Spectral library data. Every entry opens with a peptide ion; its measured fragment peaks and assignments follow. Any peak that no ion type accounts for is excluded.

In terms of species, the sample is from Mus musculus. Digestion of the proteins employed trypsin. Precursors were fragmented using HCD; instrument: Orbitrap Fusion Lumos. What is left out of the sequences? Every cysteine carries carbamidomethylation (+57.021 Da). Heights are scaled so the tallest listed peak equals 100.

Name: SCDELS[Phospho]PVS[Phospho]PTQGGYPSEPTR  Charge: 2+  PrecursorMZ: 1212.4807
175.119	15 [y1]
248.071	14 [b2]
356.195	11 [y3-NH3]
363.096	11 [b3]
373.220	51 [y3]
492.142	18 [b4]
589.295	10 [y5]
686.347	100 [y6]
777.881	13 [y15-H3PO4^2+]
849.413	14 [y7]
906.424	10 [y8]
963.455	63 [y9]
1091.508	22 [y10]
1192.549	9 [y11]
1271.604	11 [y12-H2O]
1289.607	65 [y12]
1358.635	22 [y13-H3PO4]
1457.687	13 [y14-H3PO4]
1554.743	26 [y15-H3PO4]
P(correct): 99%

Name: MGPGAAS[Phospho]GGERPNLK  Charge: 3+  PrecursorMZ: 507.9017
129.102	51 [y1-H2O]
130.086	10 [y1-NH3]
147.113	26 [y1]
189.069	7 [b2]
212.104	13 [internal GPG]
226.118	9 [internal PGA]
260.196	6 [y2]
283.141	8 [internal GPGA]
435.742	11 [y8^2+]
470.250	5 [y9-H3PO4^2+]
505.773	35 [y10-H3PO4^2+]
541.293	31 [y11-H3PO4^2+]
569.803	100 [y12-H3PO4^2+]
618.330	27 [y13-H3PO4^2+]
646.840	41 [y14-H3PO4^2+]
667.321	5 [y13^2+]
695.831	7 [y14^2+]
870.469	7 [y8]
939.496	9 [y9-H3PO4]
1010.535	13 [y10-H3PO4]
P(correct): 99%

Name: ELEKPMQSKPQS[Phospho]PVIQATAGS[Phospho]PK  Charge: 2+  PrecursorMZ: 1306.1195
215.139	18 [a2]
225.125	17 [b2-H2O]
226.155	30 [y2-H2O]
243.135	17 [b2]
244.166	52 [y2]
313.187	17 [y3-H3PO4]
344.194	14 [internal QSK]
354.172	13 [b3-H2O]
357.161	51 [internal PMQ]
370.210	59 [y4-H3PO4]
372.178	22 [b3]
441.246	32 [y5-H3PO4]
444.195	27 [internal PMQS]
539.224	23 [y5]
542.295	35 [y6-H3PO4]
572.289	100 [internal PMQSK]
579.316	15 [b5-H2O]
613.328	43 [y7-H3PO4]
640.274	25 [y6]
711.310	22 [y7]
728.358	17 [b6]
741.388	27 [y8-H3PO4]
821.382	13 [b14-H2O^2+]
822.346	32 [y8-NH3]
838.417	16 [b7-H2O]
854.472	34 [y9-H3PO4]
856.433	20 [b7]
952.459	22 [y9]
1007.505	29 [y19-H3PO4^2+]
1050.597	69 [y11-H3PO4]
1053.548	73 [b9-H2O]
1071.551	83 [b9]
1148.579	54 [y11]
1257.128	53 [parent-H3PO4^2+]
1297.627	29 [parent-NH3^2+]
1365.691	35 [b12-H3PO4]
1366.691	36 [b12-H3PO4 iso1]
1442.703	64 [y14-H3PO4]
1540.682	13 [y14]
1674.877	18 [b15-H3PO4]
P(correct): 95%

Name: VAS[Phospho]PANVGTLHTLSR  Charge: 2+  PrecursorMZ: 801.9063
141.102	3 [internal PA-CO]
143.118	2 [a2]
169.097	5 [internal PA]
171.113	3 [b2]
175.119	8 [y1]
186.124	5 [internal NV-CO]
214.119	2 [internal NV]
240.135	11 [b3-H3PO4]
262.151	8 [y2]
283.141	13 [internal PAN]
336.096	2 [internal AS[Phospho]P]
337.188	3 [b4-H3PO4]
338.112	6 [b3]
375.236	7 [y3]
382.209	5 [internal PANV]
408.225	5 [b5-H3PO4]
409.222	2 [internal GTLH]
442.753	3 [y8^2+]
476.284	16 [y4]
492.284	3 [y9^2+]
506.203	1 [b5]
522.269	9 [b6-H3PO4]
540.300	3 [y10-H2O^2+]
549.308	12 [y10^2+]
584.827	4 [y11^2+]
595.338	2 [y5-H2O]
613.343	25 [y5]
621.337	6 [b7-H3PO4]
624.349	7 [y12-H2O^2+]
633.354	33 [y12^2+]
667.864	40 [y13-H3PO4^2+]
703.383	9 [y14-H3PO4^2+]
726.428	14 [y6]
752.917	22 [parent-H3PO4^2+]
827.474	13 [y7]
866.484	9 [y8-H2O]
884.496	100 [y8]
965.553	2 [y9-H2O]
966.535	2 [y9-NH3]
983.564	36 [y9]
1029.549	2 [b11-H3PO4]
1079.594	5 [y10-H2O]
1080.586	9 [y10-NH3]
1097.606	77 [y10]
1150.637	2 [y11-H2O]
1151.621	3 [y11-NH3]
1168.642	16 [y11]
1247.685	2 [y12-H2O]
1248.679	3 [y12-NH3]
1265.696	19 [y12]
1334.719	2 [y13-H3PO4]
P(correct): 99%